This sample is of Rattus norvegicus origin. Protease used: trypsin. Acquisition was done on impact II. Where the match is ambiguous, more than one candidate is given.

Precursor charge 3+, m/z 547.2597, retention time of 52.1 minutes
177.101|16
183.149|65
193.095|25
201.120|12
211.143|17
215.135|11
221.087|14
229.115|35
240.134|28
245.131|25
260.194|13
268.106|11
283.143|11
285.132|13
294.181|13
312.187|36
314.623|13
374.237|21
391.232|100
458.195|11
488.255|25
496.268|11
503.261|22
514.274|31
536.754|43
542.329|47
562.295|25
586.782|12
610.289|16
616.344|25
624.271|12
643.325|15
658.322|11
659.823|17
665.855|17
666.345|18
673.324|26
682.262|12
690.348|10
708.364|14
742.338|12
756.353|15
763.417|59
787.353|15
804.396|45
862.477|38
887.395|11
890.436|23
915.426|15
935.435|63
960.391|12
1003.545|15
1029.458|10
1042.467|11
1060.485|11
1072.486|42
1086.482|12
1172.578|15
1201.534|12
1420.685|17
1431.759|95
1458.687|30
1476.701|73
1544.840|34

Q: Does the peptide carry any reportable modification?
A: No, none.

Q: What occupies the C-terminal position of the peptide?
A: K, that is, lysine.

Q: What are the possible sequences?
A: YGTVFHMNQGNPFK
ID confidence: 0.99

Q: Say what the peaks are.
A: y2 +FK (294.181), y3 +P (391.232), y5 +GN (562.295), y6 +Q (690.348), y7 +N (804.396), y8 +M (935.435), y9 +H (1072.486), y9²⁺ (536.754), y10²⁺ +F (610.289), y11²⁺ +V (659.823), y13 +GT (1476.701), y4-NH3 (488.255), y6-NH3 (673.324), y13-H2O (1458.687), b9-H2O (1060.485), a2 (193.095)

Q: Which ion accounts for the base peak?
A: It is y3 at m/z 391.232: the last 3 residues (PFK), charge 1+.

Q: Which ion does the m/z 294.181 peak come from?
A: mz=294.181; ion=y2; description=the last 2 residues (FK), charge 1+